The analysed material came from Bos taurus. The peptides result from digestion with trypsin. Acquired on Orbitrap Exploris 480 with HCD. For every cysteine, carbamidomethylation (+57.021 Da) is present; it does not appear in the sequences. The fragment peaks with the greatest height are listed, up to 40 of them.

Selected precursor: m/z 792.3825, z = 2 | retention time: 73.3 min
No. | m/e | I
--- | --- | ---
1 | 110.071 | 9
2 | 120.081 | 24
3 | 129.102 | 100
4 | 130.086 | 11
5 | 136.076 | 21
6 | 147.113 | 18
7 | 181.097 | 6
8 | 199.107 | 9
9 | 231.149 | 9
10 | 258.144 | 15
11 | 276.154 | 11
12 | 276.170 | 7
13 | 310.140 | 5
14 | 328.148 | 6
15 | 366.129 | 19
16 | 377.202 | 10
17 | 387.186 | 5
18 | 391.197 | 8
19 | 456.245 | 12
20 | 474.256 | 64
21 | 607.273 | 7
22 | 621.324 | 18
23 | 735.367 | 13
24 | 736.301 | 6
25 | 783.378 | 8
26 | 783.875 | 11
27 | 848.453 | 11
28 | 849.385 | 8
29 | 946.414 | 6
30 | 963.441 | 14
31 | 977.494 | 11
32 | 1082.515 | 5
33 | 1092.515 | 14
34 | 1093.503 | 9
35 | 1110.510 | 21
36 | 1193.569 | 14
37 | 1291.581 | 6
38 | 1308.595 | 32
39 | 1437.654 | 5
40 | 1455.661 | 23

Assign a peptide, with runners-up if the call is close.
KFDTDELNFPTEK
Probability: 0.99

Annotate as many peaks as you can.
{"120.081": "imm(F)", "129.102": "y1-H2O", "130.086": "y1-NH3", "147.113": "y1", "181.097": "int. PT-H2O", "199.107": "int. PT", "258.144": "y2-H2O", "276.154": "y2", "276.170": "b2", "310.140": "int. PTE-H2O", "328.148": "int. PTE", "377.202": "y3", "391.197": "b3", "456.245": "y4-H2O", "474.256": "y4", "607.273": "b5", "621.324": "y5", "735.367": "y6", "783.378": "p-H2O^2", "783.875": "p-NH3^2", "848.453": "y7", "946.414": "b8-NH3", "963.441": "b8", "977.494": "y8", "1082.515": "a9", "1092.515": "y9", "1110.510": "b9", "1193.569": "y10", "1291.581": "b11-NH3", "1437.654": "b12", "1455.661": "y12"}

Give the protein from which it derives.
Sodium/potassium-transporting ATPase subunit alpha-2 (ATP1A2, A2VDL6), residues 567 to 579.